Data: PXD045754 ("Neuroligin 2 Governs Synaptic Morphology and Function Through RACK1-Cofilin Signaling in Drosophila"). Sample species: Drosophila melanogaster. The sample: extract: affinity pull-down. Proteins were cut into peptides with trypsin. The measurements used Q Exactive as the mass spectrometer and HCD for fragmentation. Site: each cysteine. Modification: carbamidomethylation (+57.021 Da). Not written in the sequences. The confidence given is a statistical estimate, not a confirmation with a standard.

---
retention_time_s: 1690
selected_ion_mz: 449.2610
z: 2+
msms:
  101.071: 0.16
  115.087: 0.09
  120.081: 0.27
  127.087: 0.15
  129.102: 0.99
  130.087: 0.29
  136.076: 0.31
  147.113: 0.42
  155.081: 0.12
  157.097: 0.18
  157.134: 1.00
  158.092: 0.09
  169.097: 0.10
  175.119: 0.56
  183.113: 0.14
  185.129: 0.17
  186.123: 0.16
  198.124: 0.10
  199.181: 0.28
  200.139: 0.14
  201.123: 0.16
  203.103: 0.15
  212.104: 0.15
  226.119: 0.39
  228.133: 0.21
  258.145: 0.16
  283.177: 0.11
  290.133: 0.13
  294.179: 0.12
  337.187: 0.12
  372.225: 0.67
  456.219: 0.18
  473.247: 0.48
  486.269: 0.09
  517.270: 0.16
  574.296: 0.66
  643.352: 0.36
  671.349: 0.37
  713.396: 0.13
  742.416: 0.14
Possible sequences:
* AINLNPQK (95%)
PTMs: none
Calculated mass: 896.5080 Da
Error: -0.6 ppm
Explained intensity: 38%
Residues the ladder does not order: A1-I2, N3-L4, P6-Q7
Assigned peaks: 101.071 (imm. Q) | 129.102 (y1-H2O) | 130.087 (y1-NH3) | 147.113 (y1) | 157.134 (a2) | 185.129 (b2) | 258.145 (y2-NH3) | 372.225 (y3) | 486.269 (y4) | 713.396 (y6)